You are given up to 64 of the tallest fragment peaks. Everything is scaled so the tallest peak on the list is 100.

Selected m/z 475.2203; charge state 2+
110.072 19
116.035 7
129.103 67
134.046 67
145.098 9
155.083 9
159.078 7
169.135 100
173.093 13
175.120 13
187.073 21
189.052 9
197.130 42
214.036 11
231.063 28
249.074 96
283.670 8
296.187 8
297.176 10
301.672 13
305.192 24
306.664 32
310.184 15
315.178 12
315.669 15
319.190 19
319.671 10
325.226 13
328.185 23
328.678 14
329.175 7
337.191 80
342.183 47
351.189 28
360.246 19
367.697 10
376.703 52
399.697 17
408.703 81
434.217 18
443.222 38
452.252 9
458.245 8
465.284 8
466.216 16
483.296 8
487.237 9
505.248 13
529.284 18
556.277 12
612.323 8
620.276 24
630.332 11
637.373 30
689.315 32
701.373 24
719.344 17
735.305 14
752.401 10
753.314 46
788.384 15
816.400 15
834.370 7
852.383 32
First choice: PVKGM(ox)TADD (very strong)
Modified residues: oxidation on M5 | Formula: C38H64N10O16S | Matched intensity: 63% | Backbone bonds with an ion: 7 of 8 | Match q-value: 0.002 | Observed mass: 948.426 Da | Order not shown by the fragments: G4-M5
Peaks accounted for:
- y1, 134.046
- y2, 249.074
- y7, 753.314
- y8, 852.383
- b2, 197.130
- b3, 325.226
- b5, 529.284
- b6, 630.332
- b6^2, 315.669
- b7, 701.373
- b7^2, 351.189
- b8, 816.400
- b8^2, 408.703
- y1-H2O, 116.035
- y2-H2O, 231.063
- y7-CH4SO, 689.315
- y7-H2O, 735.305
- y8-CH4SO, 788.384
- y8-H2O, 834.370
- b5-CH4SO, 465.284
- b6-H2O, 612.323
- b6-H2O^2, 306.664
- b7-CH4SO, 637.373
- b7-H2O^2, 342.183
- b8-CH4SO, 752.401
- b8-H2O^2, 399.697
- a2, 169.135
- p-CH4SO^2, 443.222
- p-H2O^2, 466.216
- internal TA-CO, 145.098
- internal TA-H2O, 155.083
- internal AD-CO, 159.078
- internal TA, 173.093
- internal AD, 187.073

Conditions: Taxonomy: Homo sapiens. Sample conditions: strain: Karpas-1106P; material: cells (cell line); health: primary mediastinal large B-cell lymphoma; extract: HLA class-I bound peptides (W6/32 immunopurification). Measurement was carried out with no protease digestion. The instrument was Q Exactive, and the fragmentation method was HCD.